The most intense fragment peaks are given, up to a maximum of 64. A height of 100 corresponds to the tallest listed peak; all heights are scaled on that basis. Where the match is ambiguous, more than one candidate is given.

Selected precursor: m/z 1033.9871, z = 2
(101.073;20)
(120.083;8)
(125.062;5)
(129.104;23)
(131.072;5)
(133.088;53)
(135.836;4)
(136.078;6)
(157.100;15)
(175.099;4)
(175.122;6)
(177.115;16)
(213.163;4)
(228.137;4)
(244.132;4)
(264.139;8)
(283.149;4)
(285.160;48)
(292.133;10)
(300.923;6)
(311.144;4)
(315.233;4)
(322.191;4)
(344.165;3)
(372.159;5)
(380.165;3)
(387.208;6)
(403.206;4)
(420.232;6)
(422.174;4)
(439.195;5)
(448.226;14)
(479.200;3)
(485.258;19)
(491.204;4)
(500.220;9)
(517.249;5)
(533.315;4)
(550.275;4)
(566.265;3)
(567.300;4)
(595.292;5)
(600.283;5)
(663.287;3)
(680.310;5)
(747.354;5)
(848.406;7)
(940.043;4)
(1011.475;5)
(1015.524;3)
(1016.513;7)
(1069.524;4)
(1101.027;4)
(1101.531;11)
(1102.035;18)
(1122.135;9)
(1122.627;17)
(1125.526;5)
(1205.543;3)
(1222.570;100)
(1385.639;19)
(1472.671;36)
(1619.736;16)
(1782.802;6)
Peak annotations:
175.122: y1
322.191: y2
485.258: y3
600.283: y4
747.354: y5
848.406: y6
1011.475: y7
1125.526: y8
1222.570: y9
1385.639: y10
1472.671: y11
1619.736: y12
1782.802: y13
157.100: b2
285.160: b3
448.226: b4
595.292: b5
1205.543: y9-NH3
129.104: a2
420.232: a4
567.300: a5
228.137: internal VQ
264.139: internal QY-CO
283.149: internal YF-CO
292.133: internal QY
311.144: internal YF
101.073: imm(Q)
120.083: imm(F)
136.078: imm(Y)
Proposed sequence: GVQYFSYPNYTFDYFR [very strong, 99%]
Modified residues: none | Theoretical neutral mass: 2065.9210 Da | Precursor error: +18.7 ppm | Cleavages seen: 14 of 15 | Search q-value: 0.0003 | Stretches of unproven order: G1-V2

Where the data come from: The sample: material: bacterial cells; medium: meat simulation medium; time: exponential growth phase. Digestion enzyme: trypsin. Tandem mass spectra were obtained on Q Exactive HF-X by means of HCD fragmentation.